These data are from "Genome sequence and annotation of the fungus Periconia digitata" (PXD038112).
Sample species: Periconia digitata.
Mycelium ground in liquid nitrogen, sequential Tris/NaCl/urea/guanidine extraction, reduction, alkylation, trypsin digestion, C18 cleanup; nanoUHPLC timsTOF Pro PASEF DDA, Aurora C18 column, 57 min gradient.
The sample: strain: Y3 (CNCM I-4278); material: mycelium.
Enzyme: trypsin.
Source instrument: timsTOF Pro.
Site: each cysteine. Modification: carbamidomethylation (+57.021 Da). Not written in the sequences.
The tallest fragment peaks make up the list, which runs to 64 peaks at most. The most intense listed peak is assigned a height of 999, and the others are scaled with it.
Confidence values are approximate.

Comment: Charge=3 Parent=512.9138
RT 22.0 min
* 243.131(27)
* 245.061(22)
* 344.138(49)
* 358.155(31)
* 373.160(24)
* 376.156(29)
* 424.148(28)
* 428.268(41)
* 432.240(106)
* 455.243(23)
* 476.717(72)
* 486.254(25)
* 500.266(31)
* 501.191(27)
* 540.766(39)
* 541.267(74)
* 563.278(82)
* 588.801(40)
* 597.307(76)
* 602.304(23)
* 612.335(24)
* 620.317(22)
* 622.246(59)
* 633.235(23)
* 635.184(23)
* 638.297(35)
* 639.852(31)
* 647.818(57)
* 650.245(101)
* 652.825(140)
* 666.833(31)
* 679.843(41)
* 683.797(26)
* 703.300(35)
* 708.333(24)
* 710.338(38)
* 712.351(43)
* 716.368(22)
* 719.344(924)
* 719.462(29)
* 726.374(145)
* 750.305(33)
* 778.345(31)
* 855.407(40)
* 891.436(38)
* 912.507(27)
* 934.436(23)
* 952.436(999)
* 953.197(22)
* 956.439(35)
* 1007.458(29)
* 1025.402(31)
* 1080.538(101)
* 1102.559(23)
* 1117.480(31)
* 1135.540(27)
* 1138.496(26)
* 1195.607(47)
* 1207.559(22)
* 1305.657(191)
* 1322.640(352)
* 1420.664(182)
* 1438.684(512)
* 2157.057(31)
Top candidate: VDELKPEYMEVGK
Probability: 90%
Calculated mass: 1535.7541 Da
Error: -22.5 ppm
Matched intensity: 61%
Cleavages seen: 7 of 12
From protein: Guanine nucleotide-binding protein subunit beta-like protein (PDIGIT_LOCUS3301, A0A9W4U5K9)
Location: 267-279
Order not shown by the fragments: P6-Y8, E10-K13
Interpreted peaks: 243.131 internal EL | 344.138 b3+ | 358.155 internal DEL | 424.148 internal EYM | 432.240 y4+ | 476.717 y8++ | 540.766 y9++ | 563.278 y5+ | 588.801 y10-NH3++ | 597.307 y10++ | 650.245 internal PEYME | 652.825 y11-H2O++ | 708.333 y6-H2O+ | 710.338 y12-H2O++ | 719.344 y12++ | 934.436 y8-H2O+ | 952.436 y8+ | 1080.538 y9+ | 1322.640 y11+ | 1420.664 y12-NH3+